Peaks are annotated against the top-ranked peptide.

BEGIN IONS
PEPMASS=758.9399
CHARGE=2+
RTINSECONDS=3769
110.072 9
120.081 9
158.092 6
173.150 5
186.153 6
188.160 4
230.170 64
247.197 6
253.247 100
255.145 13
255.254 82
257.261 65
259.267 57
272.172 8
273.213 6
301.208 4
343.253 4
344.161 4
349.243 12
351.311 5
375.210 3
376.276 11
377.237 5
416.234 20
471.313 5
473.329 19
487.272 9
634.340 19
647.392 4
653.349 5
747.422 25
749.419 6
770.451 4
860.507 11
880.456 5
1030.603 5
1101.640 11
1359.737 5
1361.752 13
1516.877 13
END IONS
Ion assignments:
272.17,y2
770.45,y7
1030.60,y9
1101.64,y10
301.21,b1
416.23,b2
487.27,b3
634.34,b4
747.42,b5
860.51,b6
158.09,y1-17
255.15,y2-17
273.21,a1
1516.88,prec
120.08,imm. F
230.17,cleaved tag
Ranked matches: {"(+229.16)-ADAFLLVGTQPR": "99%"}
Modifications: a TMT 6/10/11-plex tag on the N-terminus
Elemental formula: C66[13C]4H114N17[15N]O19
Matched intensity: 34%
Cleavages seen: 7 of 11
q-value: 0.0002
From protein: NADH dehydrogenase [ubiquinone] iron-sulfur protein 1, mitochondrial (KIW84_053522, A0A9D4WSZ6)
Protein's organism: Pisum sativum

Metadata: The sample is from Lathyrus oleraceus subsp. oleraceus. Sample details: material: seed protein isolate. The protein sample was treated with trypsin for digestion. The mass spectrometer was Q Exactive.